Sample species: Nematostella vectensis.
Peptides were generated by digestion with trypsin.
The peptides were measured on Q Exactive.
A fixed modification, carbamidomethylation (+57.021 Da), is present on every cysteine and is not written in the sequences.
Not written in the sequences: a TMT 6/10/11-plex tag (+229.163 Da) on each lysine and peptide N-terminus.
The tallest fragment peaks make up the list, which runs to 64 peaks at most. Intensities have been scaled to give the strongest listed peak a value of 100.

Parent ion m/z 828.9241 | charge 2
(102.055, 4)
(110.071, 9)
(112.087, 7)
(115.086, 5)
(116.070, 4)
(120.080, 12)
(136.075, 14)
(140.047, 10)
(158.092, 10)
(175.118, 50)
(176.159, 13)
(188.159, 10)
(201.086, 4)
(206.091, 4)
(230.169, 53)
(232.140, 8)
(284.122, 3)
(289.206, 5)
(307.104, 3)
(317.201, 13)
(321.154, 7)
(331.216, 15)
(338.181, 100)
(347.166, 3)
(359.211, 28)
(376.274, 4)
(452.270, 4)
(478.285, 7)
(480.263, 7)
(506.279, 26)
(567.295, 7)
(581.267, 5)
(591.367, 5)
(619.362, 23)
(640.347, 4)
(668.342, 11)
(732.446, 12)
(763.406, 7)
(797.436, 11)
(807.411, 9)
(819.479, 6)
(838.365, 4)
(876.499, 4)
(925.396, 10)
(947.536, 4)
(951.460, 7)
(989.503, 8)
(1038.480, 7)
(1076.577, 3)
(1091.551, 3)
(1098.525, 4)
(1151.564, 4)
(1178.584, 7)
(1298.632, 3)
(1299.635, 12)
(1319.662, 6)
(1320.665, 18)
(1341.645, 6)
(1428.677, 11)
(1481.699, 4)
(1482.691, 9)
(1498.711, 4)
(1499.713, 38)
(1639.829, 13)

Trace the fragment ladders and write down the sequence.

Converting the precursor at m/z 828.9241 (2+) to neutral mass gives 1655.834 Da.

y ladder from the C-terminus, baseline water + proton = 19.018:
y1 175.118: +156.100 = R
y2 338.181: +163.063 = Y
y4 581.267: +243.086 = possibly D + Q, or E + N, or G + W (order not shown)
y? 838.365: +257.098 = possibly A + W, or C(+57.02) + P, or E + Q (order not shown)
y? 925.396: +87.031 = S
y? 1038.480: +113.084 = L/I
y? 1151.564: +113.084 = L/I
y? 1298.632: +147.068 = F
Intact peptide (MH+) less the final y ion: 358.21 = E with the terminal +229.16

Here is the b series, read from the N-terminus and starting from a proton (1.007):
b1 359.211: +358.204 = E with the terminal +229.16
b2 506.279: +147.068 = F
b3 619.362: +113.083 = L/I
b4 732.446: +113.084 = L/I
b5 819.479: +87.033 = S
b6 876.499: +57.020 = G
b7 947.536: +71.037 = A
b8 1076.577: +129.041 = E
b10 1319.662: +243.085 = possibly D + Q, or E + N, or G + W (order not shown)
(MH+ - H2O) less the final b ion: 319.17 = possibly R + Y (order not shown)

Reading, N- to C-terminus: EFLLSGAE[243.085]YR (unresolved stretches are given as masses). Read L as L or I.

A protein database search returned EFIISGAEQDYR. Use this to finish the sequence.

243.085: QD, 243.086 by calculation
The peptide's calculated mass is 1655.836 Da.

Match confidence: high, 99%
Ion assignments:
ion	m/z
imm E	102.06
imm R-NH3	112.09
imm F	120.08
imm Y	136.08
y1-NH3	158.09
y1	175.12
internal-AE	201.09
cleaved tag	230.17
y2-NH3	321.15
a1	331.22
y2	338.18
b1	359.21
a2	478.29
b2	506.28
y4	581.27
a3	591.37
b3	619.36
b4	732.45
b5	819.48
y7	838.37
b6	876.50
y8	925.40
b7	947.54
y9	1038.48
b8	1076.58
y10	1151.56
y11	1298.63
b10	1319.66